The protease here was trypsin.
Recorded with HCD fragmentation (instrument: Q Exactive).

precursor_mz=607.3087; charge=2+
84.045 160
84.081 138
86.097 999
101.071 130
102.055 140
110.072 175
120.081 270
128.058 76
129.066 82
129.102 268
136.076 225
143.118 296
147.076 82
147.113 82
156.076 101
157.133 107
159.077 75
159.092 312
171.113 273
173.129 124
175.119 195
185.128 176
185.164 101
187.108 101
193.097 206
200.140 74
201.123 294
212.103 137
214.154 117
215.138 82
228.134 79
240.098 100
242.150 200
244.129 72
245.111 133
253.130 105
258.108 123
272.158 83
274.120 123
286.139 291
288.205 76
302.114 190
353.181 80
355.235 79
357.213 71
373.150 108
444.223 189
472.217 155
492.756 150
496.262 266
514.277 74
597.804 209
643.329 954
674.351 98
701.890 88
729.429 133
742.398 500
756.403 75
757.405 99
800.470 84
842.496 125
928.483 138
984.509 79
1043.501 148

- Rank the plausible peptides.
  VADWVFSRPH, secure, 99%

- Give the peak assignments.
  643.329,y5
742.398,y6
159.092,immonium W
143.118,a2
286.139,b3
171.113,b2
120.081,immonium F
496.262,y4
444.223,a4
110.072,immonium H
472.217,b4
1043.501,y8
928.483,y7
373.150,int(ADW)
253.130,y2
156.076,y1

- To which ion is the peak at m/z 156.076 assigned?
  m/z 156.076 is identified as y1, representing the last residue (H), charge 1+.

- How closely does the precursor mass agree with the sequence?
  From the calculated m/z, 607.3093, an error of -0.9 ppm follows.

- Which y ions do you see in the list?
  y1, y2, y4, y5, y6, y7 and y8.